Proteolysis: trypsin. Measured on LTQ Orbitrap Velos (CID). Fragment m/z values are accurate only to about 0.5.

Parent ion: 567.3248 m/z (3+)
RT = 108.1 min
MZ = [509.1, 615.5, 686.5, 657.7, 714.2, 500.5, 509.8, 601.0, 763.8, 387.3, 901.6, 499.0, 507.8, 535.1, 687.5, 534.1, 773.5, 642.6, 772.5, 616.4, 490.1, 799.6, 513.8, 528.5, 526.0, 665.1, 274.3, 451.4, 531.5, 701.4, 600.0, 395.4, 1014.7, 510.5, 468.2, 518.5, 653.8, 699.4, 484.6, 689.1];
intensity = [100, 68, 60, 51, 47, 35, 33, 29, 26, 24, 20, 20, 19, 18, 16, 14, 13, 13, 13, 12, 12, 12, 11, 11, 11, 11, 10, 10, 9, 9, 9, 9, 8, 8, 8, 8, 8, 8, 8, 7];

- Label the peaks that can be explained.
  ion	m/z
y2	274.3
y3	387.3
b8^2+	451.4
b9-H2O^2+	499.0
y4	500.5
b9^2+	507.8
b11^2+	601.0
y5	615.5
y5 isotope	616.4
y11^2+	642.6
b12^2+	657.7
y6	686.5
y6 isotope	687.5
y12^2+	699.4
b13^2+	714.2
y13^2+ or b14^2+	763.8
y7	799.6
b8	901.6
b9	1014.7

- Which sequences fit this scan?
  SSELNKELLADLIVR
Est. probability: 0.99